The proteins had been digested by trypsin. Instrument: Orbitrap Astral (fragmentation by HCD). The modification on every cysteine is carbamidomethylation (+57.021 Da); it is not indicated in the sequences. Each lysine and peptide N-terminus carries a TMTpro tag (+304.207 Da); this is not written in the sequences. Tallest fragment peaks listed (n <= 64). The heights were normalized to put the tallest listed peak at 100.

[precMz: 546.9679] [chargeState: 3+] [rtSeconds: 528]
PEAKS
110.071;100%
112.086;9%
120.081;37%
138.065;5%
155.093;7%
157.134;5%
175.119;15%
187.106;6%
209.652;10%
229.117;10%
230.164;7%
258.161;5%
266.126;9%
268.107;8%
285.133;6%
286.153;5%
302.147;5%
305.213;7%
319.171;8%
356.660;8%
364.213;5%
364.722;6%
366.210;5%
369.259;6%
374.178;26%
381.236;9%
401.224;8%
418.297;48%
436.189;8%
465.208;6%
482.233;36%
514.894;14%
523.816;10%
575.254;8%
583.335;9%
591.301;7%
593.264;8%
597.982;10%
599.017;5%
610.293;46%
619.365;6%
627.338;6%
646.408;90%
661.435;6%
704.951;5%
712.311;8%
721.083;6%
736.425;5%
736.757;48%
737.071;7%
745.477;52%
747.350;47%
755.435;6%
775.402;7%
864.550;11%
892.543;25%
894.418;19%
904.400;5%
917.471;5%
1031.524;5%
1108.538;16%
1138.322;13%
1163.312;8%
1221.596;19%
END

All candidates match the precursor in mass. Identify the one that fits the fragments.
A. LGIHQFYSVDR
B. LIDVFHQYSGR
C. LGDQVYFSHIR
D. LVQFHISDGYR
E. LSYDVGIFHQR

B, that is, LIDVFHQYSGR.

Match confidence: very strong
Matched peaks: 110.071: immonium H | 646.408: b3 | 745.477: b4 | 418.297: b1 | 747.350: y6 | 610.293: y5 | 120.081: immonium F | 482.233: y4 | 374.178: y6++ | 892.543: b5 | 1221.596: y10 | 894.418: y7 | 175.119: y1 | 864.550: a5 | 229.117: int ID | 112.086: immonium R-NH3 | 266.126: int HQ | 593.264: y5-NH3 | 319.171: y3 | 305.213: intact tag | 465.208: y4-NH3 | 285.133: int FH | 302.147: y3-NH3